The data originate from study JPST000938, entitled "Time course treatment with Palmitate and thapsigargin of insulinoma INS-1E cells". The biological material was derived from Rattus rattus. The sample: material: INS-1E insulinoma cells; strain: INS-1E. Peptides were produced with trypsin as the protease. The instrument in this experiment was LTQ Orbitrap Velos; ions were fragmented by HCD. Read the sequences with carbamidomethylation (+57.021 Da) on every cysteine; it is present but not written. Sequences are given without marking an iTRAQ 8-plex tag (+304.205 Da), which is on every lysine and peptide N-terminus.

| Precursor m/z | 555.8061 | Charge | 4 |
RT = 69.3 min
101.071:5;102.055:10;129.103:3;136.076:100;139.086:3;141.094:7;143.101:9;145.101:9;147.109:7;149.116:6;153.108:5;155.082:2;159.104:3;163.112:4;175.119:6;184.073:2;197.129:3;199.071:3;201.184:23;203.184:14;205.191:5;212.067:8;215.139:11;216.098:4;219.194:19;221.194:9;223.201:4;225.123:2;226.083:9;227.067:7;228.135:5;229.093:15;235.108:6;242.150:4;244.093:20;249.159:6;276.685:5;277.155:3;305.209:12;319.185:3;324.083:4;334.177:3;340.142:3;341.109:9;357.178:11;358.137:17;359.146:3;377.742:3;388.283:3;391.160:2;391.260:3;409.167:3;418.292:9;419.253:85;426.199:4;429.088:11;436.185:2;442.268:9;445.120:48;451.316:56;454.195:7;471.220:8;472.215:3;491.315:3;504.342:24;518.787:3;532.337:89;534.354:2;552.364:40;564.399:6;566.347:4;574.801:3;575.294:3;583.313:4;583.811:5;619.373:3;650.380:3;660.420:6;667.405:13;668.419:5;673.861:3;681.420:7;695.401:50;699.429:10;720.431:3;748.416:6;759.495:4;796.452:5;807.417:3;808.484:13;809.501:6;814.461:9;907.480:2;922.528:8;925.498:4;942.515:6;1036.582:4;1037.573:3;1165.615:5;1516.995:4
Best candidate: NLYINNELQDFTK
Conf.: very high, 99%
Modified residues: only the fixed ones
Formula: C86[13C]14H158N24[15N]2O30
Mass error: -4.3 ppm
Bonds covered: 12 of 12
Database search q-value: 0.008
Observed mass: 2219.195 Da
Order taken from the database: none
Matched peaks:
imm. Y: 136.076
b2: 532.337
b1: 419.253
y1: 451.316
b3: 695.401
y2: 552.364
a2: 504.342
int NE: 244.093
int NNE: 358.137
int NN: 229.093
b4: 808.484
a3: 667.405
whole tag: 305.209
int NEL: 357.178
y3: 699.429
imm. E: 102.055
y4: 814.461
int NE-H2O: 226.083
int INNE: 471.220
b5: 922.528
y3-H2O: 681.420
y5: 942.515
int LY-CO: 249.159
b4 13C: 809.501
imm. Q: 101.071
y4-H2O: 796.452
y2²⁺: 276.685
b7: 1165.615
a3 13C: 668.419
y7-H2O²⁺: 583.811
int IN: 228.135
y5-NH3: 925.498
int NE-CO: 216.098
int LQ: 242.150
b6: 1036.582
int NNE 13C: 359.146
a1: 391.260
int LY: 277.155
b6 13C: 1037.573
int INNE 13C: 472.215
y2-H2O: 534.354
int QDF: 391.160